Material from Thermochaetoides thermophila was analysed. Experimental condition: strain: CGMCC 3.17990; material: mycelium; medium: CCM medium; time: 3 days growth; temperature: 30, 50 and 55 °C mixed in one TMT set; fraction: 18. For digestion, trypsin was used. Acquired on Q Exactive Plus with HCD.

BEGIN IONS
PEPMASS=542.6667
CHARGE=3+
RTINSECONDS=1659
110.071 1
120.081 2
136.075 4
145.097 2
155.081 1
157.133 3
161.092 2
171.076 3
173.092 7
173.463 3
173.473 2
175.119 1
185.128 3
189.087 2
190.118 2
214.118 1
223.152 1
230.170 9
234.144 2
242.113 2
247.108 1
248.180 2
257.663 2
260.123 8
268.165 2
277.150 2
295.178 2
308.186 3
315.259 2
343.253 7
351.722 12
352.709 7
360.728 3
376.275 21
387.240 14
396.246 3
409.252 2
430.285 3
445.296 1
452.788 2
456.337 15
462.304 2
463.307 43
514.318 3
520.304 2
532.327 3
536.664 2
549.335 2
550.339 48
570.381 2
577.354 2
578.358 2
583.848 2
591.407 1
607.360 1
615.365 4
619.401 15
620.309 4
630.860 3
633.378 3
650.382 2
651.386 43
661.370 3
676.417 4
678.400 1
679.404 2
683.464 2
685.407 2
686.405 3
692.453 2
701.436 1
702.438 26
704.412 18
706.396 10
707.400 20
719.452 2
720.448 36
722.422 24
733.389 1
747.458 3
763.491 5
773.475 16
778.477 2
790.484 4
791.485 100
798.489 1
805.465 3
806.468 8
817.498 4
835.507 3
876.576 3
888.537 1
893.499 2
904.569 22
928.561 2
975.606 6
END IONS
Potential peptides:
* (tmt)-IIYTALATSSK(tmt) (99%)
Elemental formula: C69[13C]8H130N14[15N]2O21
Protein: Signal recognition particle subunit SRP68 (CTHT_0033730, G0S5V2)
Position in protein: 165-175
Precursor neutral mass: 1624.978 Da
Fragment annotation:
Imm-Y	136.075
int. TA-CO	145.097
int. TA-H2O	155.081
int. AL-CO	157.133
int. TS-CO	161.092
int. TS-H2O	171.076
int. TA	173.092
int. AL	185.128
int. TS	189.087
y2-H2O^2+	223.152
whole tag	230.170
int. ATS-H2O	242.113
int. ATS	260.123
a1	315.259
b1	343.253
y5-H2O^2+	352.709
y1	376.275
y6-H2O^2+	409.252
y2-H2O	445.296
b2	456.337
y2	463.307
y3-H2O	532.327
parent-H2O^3+	536.664
y3	550.339
a3	591.407
b3	619.401
y4-H2O	633.378
y4	651.386
a4	692.453
b4-H2O	702.438
y5-H2O	704.412
b4	720.448
y5	722.422
a5	763.491
b5-H2O	773.475
b5	791.485
y6-H2O	817.498
y6	835.507
a6	876.576
y7-H2O	888.537
b6	904.569
b7	975.606